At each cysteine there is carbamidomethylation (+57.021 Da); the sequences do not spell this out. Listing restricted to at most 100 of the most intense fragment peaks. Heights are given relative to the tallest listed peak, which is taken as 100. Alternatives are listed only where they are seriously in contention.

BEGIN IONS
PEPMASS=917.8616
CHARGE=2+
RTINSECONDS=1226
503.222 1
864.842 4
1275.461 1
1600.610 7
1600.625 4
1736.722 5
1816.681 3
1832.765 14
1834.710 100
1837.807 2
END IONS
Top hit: YAPEEGNRY[+79.9663]DGIY[+79.9663]K
Assignment confidence: 60%
Not ruled out: none found
Observed mass: 1833.709 Da
Interpreted peaks:
- 503.22: y3
- 1275.46: b10
- 1600.61: y12
- 1834.71: p

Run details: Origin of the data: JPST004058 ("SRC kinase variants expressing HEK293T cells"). The biological source of the sample is Homo sapiens. Sample details: strain: HEK293T; material: cell lysate; extract: TiO2 phosphopeptide enrichment. The proteins were cleaved with trypsin.